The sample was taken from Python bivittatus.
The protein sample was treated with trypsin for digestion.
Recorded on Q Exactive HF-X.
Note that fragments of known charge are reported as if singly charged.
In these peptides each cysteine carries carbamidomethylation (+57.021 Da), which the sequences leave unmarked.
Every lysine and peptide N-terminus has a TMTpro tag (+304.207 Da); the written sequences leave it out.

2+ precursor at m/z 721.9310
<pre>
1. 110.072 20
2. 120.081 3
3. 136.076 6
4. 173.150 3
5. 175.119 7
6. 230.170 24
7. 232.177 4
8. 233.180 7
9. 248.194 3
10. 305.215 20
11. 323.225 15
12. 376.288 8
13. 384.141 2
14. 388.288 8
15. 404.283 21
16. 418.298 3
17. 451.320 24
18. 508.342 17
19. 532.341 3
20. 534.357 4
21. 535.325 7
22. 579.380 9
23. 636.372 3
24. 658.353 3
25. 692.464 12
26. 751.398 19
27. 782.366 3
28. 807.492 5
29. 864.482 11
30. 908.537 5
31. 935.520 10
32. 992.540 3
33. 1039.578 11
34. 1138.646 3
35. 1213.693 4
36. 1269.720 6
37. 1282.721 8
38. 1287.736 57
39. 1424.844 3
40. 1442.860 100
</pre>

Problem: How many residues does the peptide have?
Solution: 8 residues in total.

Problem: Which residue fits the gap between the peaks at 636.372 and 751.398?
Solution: The gap is 115.026, which matches aspartate (D), residue mass 115.027.

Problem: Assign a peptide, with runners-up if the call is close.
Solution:
1. VMTDLAGK, 0.99

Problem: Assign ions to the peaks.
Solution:
305.215  tag ion
376.288  a1
404.283  b1
451.320  y1
508.342  y2
535.325  b2
579.380  y3
636.372  b3
692.464  y4
751.398  b4
807.492  y5
864.482  b5
908.537  y6
935.520  b6
992.540  b7
1039.578  y7
1442.860  precursor

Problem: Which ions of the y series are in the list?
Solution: y1, y2, y3, y4, y5, y6 and y7.

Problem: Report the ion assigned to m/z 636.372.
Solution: For m/z 636.372, the assignment is b3: the first 3 residues (VMT), charge 1+.

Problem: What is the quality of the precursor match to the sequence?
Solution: The mass error is +1.0 ppm, as the calculated m/z is 721.9303.